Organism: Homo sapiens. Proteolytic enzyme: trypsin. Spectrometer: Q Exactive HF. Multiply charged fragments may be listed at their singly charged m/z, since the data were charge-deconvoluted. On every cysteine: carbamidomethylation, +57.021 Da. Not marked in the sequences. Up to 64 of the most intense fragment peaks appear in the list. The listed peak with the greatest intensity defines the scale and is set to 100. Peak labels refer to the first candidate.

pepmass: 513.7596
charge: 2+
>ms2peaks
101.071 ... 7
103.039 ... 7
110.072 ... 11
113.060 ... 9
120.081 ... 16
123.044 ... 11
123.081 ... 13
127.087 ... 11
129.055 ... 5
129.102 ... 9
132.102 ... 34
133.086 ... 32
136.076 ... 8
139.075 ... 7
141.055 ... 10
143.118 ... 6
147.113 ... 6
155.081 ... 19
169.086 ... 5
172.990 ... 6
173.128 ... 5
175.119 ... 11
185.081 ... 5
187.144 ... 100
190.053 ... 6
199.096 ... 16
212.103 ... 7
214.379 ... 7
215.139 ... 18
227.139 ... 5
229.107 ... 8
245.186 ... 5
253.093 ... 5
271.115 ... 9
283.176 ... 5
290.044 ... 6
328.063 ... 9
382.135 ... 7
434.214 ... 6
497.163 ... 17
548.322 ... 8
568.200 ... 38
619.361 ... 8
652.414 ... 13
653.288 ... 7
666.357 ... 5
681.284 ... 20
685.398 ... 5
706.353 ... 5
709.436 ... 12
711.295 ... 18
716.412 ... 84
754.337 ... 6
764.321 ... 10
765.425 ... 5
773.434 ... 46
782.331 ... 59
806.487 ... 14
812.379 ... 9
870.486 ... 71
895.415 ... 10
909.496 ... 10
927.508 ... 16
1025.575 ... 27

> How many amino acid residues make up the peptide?
9 residues in total.

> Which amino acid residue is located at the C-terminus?
L/I (leucine or isoleucine).

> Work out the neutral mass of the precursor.
That works out to 1025.505 Da: (m/z − 1.00728) × 2.

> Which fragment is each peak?
132.102 -> y1, 245.186 -> y2, 812.379 -> y7, 215.139 -> b2, 711.295 -> b6, 782.331 -> b7, 895.415 -> b8, 764.321 -> b7-H2O, 187.144 -> a2, 754.337 -> a7, 382.135 -> int. DEH, 497.163 -> int. DEHD, 110.072 -> immonium H

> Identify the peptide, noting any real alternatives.
TIDEHDAII
Estimated confidence: 95%